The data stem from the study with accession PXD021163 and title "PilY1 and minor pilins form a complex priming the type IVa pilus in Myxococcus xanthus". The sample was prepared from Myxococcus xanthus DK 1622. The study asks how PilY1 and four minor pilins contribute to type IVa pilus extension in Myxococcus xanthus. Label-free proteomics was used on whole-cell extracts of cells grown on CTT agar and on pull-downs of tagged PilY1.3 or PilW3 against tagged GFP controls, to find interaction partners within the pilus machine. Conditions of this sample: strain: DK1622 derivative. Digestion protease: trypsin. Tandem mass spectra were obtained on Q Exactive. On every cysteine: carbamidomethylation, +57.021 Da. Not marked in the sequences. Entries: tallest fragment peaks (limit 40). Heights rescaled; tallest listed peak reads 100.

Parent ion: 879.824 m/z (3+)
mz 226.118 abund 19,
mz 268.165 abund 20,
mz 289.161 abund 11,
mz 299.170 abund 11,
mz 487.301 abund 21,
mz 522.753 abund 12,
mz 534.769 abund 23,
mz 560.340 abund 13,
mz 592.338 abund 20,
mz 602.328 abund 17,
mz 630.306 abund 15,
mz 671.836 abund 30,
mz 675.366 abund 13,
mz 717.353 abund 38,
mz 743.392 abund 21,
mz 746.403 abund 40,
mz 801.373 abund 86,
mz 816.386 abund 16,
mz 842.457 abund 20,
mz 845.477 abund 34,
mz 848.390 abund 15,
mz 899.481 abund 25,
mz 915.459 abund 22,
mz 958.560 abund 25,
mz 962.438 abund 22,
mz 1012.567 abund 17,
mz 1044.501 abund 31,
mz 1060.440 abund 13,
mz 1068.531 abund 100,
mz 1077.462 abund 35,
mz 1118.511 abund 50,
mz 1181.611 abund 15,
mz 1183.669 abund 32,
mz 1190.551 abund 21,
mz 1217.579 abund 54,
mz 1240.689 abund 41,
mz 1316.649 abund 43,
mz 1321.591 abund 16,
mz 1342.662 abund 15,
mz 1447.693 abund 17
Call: FTHMLIVGIGGSALGPQLVADALGTAK (prob. 0.90)
Modified residues: none | Chemical formula: C119H197N31O34S | Explained intensity: 31% | Cleavages seen: 12 of 26 | Source protein: Glucose-6-phosphate isomerase (pgi, Q1CX51) | Residues: 114-140 | Protein's organism: Myxococcus xanthus | Precursor neutral mass: 2636.450 Da | Stretches of unproven order: F1-L5, G10-L14, P16-Q17, A22-K27
Peaks accounted for: 560.34 is y_6, 675.37 is y_7, 746.40 is y_8, 845.48 is y_9, 958.56 is y_10, 1183.67 is y_12, 592.34 is y_12^2, 1240.69 is y_13, 630.31 is b_5, 743.39 is b_6, 842.46 is b_7, 899.48 is b_8, 1012.57 is b_9, 268.17 is internal LGP